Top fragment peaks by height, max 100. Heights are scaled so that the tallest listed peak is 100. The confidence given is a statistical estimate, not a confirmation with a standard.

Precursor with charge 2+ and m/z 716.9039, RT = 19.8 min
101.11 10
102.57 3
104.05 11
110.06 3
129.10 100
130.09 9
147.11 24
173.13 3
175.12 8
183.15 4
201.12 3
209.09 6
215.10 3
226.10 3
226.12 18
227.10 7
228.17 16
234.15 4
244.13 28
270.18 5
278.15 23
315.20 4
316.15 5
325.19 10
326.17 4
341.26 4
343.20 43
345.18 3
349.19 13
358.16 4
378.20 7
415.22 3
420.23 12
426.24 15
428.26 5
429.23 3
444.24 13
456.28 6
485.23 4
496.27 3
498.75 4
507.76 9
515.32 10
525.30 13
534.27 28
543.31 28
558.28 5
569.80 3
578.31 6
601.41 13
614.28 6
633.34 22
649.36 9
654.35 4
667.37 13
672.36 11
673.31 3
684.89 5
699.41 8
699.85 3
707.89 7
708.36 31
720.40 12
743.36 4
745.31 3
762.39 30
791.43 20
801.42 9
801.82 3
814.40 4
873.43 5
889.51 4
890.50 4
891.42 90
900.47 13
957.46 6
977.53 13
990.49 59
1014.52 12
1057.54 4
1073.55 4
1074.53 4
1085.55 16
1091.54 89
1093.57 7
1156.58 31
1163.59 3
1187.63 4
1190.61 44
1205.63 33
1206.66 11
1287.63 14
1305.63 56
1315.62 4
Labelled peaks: [(101.11, "imm. K"), (129.10, "y1-H2O"), (130.09, "y1-NH3"), (147.11, "y1"), (228.17, "b2"), (234.15, "y2"), (341.26, "b3"), (378.20, "y4"), (456.28, "b4"), (515.32, "a5"), (525.30, "b5-H2O"), (543.31, "b5"), (578.31, "y6"), (649.36, "y7"), (667.37, "y14++"), (707.89, "p-H2O++"), (720.40, "y8"), (791.43, "y9"), (890.50, "y10"), (977.53, "y11"), (1074.53, "y12-H2O"), (1187.63, "y13-H2O"), (1205.63, "y13")]
Matches:
#1 VKLDSVAAASIGSSK [very strong, 99%]
Calculated mass: 1431.7933 Da; Cleavages seen: 12 of 14; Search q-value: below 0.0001; Protein match: DEAD/DEAH box helicase domain protein (Amuc_1575, B2ULK8); Position in protein: 105-119; Protein's organism: Akkermansia muciniphila; Neutral mass: 1431.793 Da; Order not fixed by the main ion series: S10-I11, G12-S13
Probably mixed in: KDVTVEEVNAAMK, charge 2, m/z 717.37; its peaks: b2 244.13, y2 278.15, b3 343.20, y3 349.19, y4 420.23, b4 444.24, y5 534.27, y6 633.34, y7 762.39, y8 891.42, b8 900.47, y9 990.49, b10 1085.55, y10 1091.54, b11 1156.58, y11 1190.61, b12 1287.63, y12 1305.63

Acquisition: Source species: Akkermansia muciniphila ATCC BAA-835. Sample conditions: strain: MucT (ATCC BAA-835); material: cells; medium: basal medium; treatment: vehicle control; time: 21 h. Cleavage enzyme: trypsin. Fragmentation: HCD; instrument: Orbitrap Exploris 480.